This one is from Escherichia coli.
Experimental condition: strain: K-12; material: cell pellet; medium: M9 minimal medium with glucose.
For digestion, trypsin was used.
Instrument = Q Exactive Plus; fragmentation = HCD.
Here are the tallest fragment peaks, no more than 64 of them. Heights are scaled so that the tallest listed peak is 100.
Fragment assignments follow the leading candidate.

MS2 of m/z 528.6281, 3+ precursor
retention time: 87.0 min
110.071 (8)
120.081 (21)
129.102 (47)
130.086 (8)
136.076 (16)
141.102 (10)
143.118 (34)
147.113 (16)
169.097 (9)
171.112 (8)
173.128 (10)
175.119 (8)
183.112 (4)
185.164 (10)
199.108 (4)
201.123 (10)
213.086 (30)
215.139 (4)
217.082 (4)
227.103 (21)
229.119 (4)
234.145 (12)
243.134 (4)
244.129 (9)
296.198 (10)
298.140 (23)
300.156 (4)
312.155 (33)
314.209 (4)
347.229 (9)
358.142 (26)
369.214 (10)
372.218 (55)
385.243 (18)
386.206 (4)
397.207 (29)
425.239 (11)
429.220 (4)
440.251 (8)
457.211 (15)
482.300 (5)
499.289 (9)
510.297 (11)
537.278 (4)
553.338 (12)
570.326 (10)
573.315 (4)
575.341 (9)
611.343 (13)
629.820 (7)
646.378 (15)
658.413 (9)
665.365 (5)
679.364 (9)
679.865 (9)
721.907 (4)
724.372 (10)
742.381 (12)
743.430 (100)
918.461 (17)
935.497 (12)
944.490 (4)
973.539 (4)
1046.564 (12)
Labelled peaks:
129.102 y1-H2O
130.086 y1-NH3
147.113 y1
173.128 a2
183.112 b2-H2O
201.123 b2
215.139 y4-NH3 2+
234.145 y2
296.198 b3-H2O
298.140 int APE
300.156 int AEV
314.209 b3
347.229 y3
358.142 int PEM
372.218 y7 2+
385.243 b4
397.207 int VPAE
457.211 int PEMV
482.300 b5
575.341 y5
611.343 b6
646.378 y6
724.372 b7-H2O
742.381 b7
743.430 y7
973.539 y9
Interpretation: VTLAPEMVPAEVISK [0.99]
PTMs: none | Elemental formula: C71H122N16O22S | Mass error: -1.0 ppm | Bonds covered: 12 of 14 | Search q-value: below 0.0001 | Taxon: Escherichia coli